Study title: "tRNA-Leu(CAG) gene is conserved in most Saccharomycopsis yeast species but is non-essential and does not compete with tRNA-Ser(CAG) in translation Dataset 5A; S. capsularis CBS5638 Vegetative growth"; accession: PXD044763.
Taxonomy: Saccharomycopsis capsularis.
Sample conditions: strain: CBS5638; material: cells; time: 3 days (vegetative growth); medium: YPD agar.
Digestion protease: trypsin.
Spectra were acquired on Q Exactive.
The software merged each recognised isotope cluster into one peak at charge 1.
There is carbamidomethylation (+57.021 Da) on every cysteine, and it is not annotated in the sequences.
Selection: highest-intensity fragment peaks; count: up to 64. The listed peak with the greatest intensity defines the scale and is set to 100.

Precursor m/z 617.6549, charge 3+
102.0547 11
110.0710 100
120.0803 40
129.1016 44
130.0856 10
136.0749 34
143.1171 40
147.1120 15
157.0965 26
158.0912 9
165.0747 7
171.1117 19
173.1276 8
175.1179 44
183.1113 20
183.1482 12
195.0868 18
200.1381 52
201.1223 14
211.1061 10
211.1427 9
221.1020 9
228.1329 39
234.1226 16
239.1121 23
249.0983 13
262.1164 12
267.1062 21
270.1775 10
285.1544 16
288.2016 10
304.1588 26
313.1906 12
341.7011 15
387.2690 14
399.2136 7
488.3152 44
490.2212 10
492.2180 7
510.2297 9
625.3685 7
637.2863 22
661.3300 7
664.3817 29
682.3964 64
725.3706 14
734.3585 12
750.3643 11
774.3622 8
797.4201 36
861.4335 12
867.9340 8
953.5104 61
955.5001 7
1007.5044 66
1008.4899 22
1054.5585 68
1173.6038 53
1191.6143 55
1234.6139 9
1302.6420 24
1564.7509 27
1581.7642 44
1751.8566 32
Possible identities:
* VGINFEHTGVDGHTVLR [very high, 99%]
Chemical formula: C81H127N25O25
Calculated mass: 1849.9435 Da
Explained intensity: 78%
Bond coverage: 14 of 16
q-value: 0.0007
From protein: Carnitine O-acetyltransferase (DASC09_018930, A0AAV5QIH0)
Residues whose order the peaks leave open: F5-E6, G9-V10
Assignments: 110.0710 -> H immonium | 1054.5585 -> y10 | 682.3964 -> y6 | 953.5104 -> y9 | 1191.6143 -> y11 | 1173.6038 -> y11-H2O | 200.1381 -> int IN-CO | 1581.7642 -> y14 | 488.3152 -> y4 | 129.1016 -> a2 | 175.1179 -> y1 | 120.0803 -> F immonium | 143.1171 -> int GI-CO | 228.1329 -> int IN | 797.4201 -> y7 | 1751.8566 -> y16 | 664.3817 -> y6-H2O | 1564.7509 -> y14-NH3 | 157.0965 -> b2 | 1302.6420 -> y12-H2O | 239.1121 -> int HT | 267.1062 -> int EH | 183.1113 -> int TV-H2O | 171.1117 -> int GI | 195.0868 -> int GH | 234.1226 -> int NF-CO | 285.1544 -> int GIN | 341.7011 -> y6^2 | 387.2690 -> y3 | 201.1223 -> int TV | 249.0983 -> int EH-H2O | 734.3585 -> y13^2 | 313.1906 -> y5^2 | 262.1164 -> int NF | 102.0547 -> E immonium | 270.1775 -> b3 | 288.2016 -> y2 | 158.0912 -> y1-NH3 | 221.1020 -> int HT-H2O | 173.1276 -> int TV-CO | 625.3685 -> y5 | 399.2136 -> y7^2